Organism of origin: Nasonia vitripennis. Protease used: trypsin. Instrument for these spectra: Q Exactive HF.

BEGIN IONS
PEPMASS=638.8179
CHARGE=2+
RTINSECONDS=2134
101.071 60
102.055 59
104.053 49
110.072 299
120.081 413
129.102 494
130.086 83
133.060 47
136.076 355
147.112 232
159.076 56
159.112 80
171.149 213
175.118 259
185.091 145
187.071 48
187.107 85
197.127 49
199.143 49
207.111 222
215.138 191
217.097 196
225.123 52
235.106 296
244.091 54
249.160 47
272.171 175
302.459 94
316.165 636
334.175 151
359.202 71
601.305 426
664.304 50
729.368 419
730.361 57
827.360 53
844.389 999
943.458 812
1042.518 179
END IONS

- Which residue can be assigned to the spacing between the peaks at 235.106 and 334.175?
  The interval measures 99.069 and matches valine (V), residue mass 99.068.

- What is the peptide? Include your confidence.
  {"FSVVDQGNASPR": "99%"}

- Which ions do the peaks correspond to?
  101.07 = immonium Q, 120.08 = immonium F, 159.08 = internal AS, 159.11 = internal SV-CO, 171.15 = internal VV-CO, 175.12 = y1, 185.09 = internal SP, 187.11 = internal SV, 199.14 = internal VV, 207.11 = a2, 217.10 = b2-H2O, 235.11 = b2, 244.09 = internal DQ, 272.17 = y2, 316.17 = b3-H2O, 334.18 = b3, 359.20 = y3, 601.31 = y6, 729.37 = y7, 827.36 = y8-NH3, 844.39 = y8, 943.46 = y9, 1042.52 = y10

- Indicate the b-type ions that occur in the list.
  b2 and b3.